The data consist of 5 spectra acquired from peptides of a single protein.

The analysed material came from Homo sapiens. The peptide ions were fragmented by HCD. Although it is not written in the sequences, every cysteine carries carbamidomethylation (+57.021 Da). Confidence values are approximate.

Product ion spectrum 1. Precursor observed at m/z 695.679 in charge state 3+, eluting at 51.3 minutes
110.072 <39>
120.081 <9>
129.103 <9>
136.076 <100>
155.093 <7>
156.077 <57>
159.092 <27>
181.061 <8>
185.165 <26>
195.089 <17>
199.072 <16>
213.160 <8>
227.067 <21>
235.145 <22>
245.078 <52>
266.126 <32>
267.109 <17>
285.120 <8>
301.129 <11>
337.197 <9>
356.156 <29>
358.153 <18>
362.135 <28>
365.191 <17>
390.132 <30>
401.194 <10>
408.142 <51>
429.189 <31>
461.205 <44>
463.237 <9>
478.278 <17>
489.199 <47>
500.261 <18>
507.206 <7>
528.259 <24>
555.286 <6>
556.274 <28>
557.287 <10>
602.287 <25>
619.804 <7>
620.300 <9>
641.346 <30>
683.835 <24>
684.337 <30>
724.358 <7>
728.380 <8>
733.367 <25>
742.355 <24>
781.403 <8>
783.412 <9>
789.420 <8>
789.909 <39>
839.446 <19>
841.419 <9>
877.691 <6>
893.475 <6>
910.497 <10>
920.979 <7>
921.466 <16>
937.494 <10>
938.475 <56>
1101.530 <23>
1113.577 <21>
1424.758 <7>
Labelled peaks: 110.072 immonium H | 136.076 immonium Y | 156.077 y1 | 159.092 immonium W | 185.165 int. VL-28 | 195.089 int. GH | 213.160 int. VL | 227.067 b2-18 | 245.078 b2 | 266.126 int. AGH | 267.109 y2-18 | 285.120 y2 | 301.129 int. HY | 356.156 y3 | 358.153 int. GHY | 365.191 int. VAGH | 390.132 b3-18 | 408.142 b3 | 429.189 int. AGHY | 489.199 b4-18 | 507.206 b4 | 556.274 y5 | 602.287 b5-18 | 619.804 y10^2 | 620.300 b5 | 683.835 y12^2 | 684.337 y12^2+i | 724.358 y13-18^2 | 733.367 y13^2 | 742.355 y6 | 789.909 y14^2 | 839.446 y15^2 | 841.419 y7 | 920.979 y16^2 | 938.475 y8 | 1101.530 y9
First choice: EDYVLVAGHYPVWSIAEH (99%)

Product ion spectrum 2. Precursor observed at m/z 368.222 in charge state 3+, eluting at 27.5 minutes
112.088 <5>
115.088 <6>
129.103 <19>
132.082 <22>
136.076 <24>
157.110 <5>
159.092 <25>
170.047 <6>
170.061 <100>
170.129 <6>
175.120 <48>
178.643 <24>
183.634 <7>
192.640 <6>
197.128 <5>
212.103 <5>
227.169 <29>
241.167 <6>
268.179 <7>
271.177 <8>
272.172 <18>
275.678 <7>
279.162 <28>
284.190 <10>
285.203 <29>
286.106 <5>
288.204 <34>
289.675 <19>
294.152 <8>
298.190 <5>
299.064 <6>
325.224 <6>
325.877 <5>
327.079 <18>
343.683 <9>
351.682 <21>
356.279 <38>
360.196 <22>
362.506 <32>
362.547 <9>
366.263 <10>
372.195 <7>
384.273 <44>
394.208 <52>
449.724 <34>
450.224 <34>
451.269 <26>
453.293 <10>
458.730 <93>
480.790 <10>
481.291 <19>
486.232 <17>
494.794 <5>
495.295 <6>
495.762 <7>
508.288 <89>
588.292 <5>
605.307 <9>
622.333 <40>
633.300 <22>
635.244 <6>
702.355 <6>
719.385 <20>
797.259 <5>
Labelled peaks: 112.088 immonium R-17 | 136.076 immonium Y | 157.110 y1-18 | 175.120 y1 | 183.634 b3-18^2 | 192.640 b3^2 | 197.128 int. VP | 212.103 int. PN | 241.167 b4^2 | 268.179 b2-17 | 271.177 y2-17 | 285.203 b2 | 288.204 y2 | 289.675 b5-17^2 | 298.190 b5^2 | 325.224 int. KVP | 351.682 y6-17^2 | 356.279 a3 | 360.196 y6^2 | 362.547 parent-17^3 | 366.263 b3-18 | 384.273 b3 | 451.269 y3 | 508.288 y4 | 605.307 y5-17 | 622.333 y5 | 702.355 y6-17 | 719.385 y6
First choice: RKVPNGYLR (99%)

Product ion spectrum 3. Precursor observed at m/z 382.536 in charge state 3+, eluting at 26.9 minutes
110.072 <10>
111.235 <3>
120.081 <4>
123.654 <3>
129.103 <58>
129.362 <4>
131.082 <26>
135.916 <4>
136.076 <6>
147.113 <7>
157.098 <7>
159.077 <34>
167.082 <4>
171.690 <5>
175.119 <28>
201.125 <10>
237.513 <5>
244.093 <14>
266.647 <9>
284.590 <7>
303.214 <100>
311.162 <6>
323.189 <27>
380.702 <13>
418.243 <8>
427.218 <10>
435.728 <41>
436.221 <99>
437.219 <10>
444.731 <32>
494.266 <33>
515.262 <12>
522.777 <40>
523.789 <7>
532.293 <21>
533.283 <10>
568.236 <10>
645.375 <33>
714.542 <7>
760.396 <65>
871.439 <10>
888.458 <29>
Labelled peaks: 129.103 int. GV-28 | 131.082 a2 | 157.098 int. GV | 159.077 b2 | 175.119 y1 | 244.093 int. QD | 266.647 y4^2 | 303.214 y2 | 323.189 y5^2 | 380.702 y6^2 | 418.243 y3 | 435.728 y7-18^2 | 436.221 y7-17^2 | 444.731 y7^2 | 494.266 y8^2 | 515.262 y4-17 | 522.777 y9^2 | 645.375 y5 | 760.396 y6 | 888.458 y7
First choice: TGVQDINDKR (99%)

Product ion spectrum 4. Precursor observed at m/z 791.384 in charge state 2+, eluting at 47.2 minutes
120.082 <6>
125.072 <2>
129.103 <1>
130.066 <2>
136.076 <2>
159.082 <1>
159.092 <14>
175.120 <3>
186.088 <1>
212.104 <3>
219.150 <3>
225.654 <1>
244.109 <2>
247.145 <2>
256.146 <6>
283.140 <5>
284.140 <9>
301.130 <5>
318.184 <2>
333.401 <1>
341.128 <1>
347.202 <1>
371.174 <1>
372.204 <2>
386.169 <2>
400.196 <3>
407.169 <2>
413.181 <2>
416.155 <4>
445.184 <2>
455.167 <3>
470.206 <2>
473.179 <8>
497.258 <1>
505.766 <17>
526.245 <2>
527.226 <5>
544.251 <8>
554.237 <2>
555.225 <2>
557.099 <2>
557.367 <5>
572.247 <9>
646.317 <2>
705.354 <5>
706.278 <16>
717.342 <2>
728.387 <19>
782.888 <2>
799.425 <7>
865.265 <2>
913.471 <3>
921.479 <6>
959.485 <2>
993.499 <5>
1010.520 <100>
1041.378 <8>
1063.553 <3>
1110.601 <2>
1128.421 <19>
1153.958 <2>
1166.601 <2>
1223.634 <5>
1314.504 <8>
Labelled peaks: 120.082 immonium F | 159.092 immonium W | 175.120 y1 | 186.088 int. NA | 212.104 int. PN | 244.109 int. WG | 283.140 int. PNA | 301.130 int. WGG | 341.128 b3-18 | 347.202 y3 | 400.196 int. WGGV | 416.155 b4 | 445.184 a5 | 455.167 b5-18 | 473.179 b5 | 505.766 y9^2 | 544.251 a6 | 554.237 b6-18 | 572.247 b6 | 705.354 y13^2 | 728.387 y6 | 799.425 y7 | 913.471 y8 | 993.499 y9-17 | 1010.520 y9 | 1166.601 y11 | 1223.634 y12
First choice: GDWGGVPNAPFHTAR (99%)

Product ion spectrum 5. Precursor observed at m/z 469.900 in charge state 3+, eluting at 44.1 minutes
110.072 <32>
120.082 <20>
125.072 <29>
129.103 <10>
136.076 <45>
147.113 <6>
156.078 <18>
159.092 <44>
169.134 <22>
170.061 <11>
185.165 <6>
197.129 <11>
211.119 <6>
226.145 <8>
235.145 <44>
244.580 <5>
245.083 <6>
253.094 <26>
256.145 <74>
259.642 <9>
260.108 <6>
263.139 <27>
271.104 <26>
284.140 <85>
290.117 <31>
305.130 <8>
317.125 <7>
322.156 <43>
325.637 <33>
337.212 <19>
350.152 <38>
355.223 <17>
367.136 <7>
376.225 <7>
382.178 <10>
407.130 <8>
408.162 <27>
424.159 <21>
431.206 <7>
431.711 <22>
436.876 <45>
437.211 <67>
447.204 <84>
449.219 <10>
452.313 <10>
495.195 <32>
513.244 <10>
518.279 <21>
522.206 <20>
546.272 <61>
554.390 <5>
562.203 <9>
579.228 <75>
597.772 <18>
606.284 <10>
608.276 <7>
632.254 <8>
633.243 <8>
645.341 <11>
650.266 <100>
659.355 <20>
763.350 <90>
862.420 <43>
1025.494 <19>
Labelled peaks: 110.072 immonium H | 136.076 immonium Y | 156.078 y1 | 159.092 immonium W | 169.134 a2 | 197.129 b2 | 235.145 int. YV-28 | 253.094 y2-18 | 256.145 int. PW-28 | 263.139 int. YV | 271.104 y2 | 284.140 int. PW | 290.117 y5^2 | 317.125 y6-17^2 | 322.156 int. WY-28 | 325.637 y6^2 | 350.152 int. WY | 367.136 int. NHD | 376.225 int. YVL | 382.178 y7^2 | 408.162 y3 | 424.159 int. GNHD | 431.711 y8^2 | 436.876 y11^3 | 437.211 y11^3+i | 447.204 int. PWY | 449.219 int. WYV | 513.244 y9^2 | 518.279 a4 | 522.206 y4 | 546.272 b4 | 562.203 y5-17 | 579.228 y5 | 597.772 y10-17^2 | 606.284 y10^2 | 632.254 y6-18 | 633.243 y6-17 | 645.341 b5 | 650.266 y6 | 659.355 int. PWYVL | 763.350 y7 | 862.420 y8
First choice: VPWYVLAGNHDH (99%)

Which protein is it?
Tartrate-resistant acid phosphatase type 5 (ACP5, P13686).

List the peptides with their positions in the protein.
GDWGGVPNAPFHTAR (32-46), TGVQDINDKR (76-85), VPWYVLAGNHDH (102-113), EDYVLVAGHYPVWSIAEH (197-214), RKVPNGYLR (272-280).

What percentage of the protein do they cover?
Residue count: 64 covered of 325 total (20%).